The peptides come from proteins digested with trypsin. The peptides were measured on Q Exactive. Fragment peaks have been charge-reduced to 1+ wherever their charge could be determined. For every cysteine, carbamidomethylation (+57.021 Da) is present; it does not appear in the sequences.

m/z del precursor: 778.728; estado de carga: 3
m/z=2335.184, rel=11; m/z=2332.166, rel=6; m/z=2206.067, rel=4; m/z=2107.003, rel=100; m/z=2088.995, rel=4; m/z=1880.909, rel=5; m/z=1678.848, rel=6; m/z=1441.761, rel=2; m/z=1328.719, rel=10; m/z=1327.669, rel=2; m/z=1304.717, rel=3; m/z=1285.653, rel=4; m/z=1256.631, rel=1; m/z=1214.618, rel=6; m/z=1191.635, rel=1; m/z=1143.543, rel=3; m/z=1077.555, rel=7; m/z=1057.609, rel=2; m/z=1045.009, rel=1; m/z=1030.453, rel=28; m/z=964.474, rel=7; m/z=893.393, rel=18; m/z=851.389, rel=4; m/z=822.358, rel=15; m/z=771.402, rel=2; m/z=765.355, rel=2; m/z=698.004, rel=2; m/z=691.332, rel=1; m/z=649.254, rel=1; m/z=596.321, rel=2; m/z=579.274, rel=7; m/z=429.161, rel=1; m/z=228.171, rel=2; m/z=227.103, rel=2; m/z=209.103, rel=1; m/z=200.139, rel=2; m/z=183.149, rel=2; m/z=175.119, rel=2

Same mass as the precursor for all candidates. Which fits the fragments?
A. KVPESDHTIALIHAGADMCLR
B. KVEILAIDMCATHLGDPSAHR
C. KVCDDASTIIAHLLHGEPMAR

Best fit: A
Match counts for b and y ions: 17 for A, 4 for B and 6 for C.

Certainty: 99%
Peak labels:
* 175.119 = y1
* 579.274 = y4
* 822.358 = y7
* 893.393 = y8
* 1030.453 = y9
* 1143.543 = y10
* 1256.631 = y11
* 1327.669 = y12
* 771.402 = y14++
* 1678.848 = y15
* 1880.909 = y17
* 2107.003 = y19
* 2206.067 = y20
* 228.171 = b2
* 1191.635 = b11
* 596.321 = b11++
* 1304.717 = b12
* 2088.995 = y19-H2O
* 1045.009 = y19-H2O++
* 209.103 = internal HA
* 227.103 = internal PE
* 429.161 = internal PESD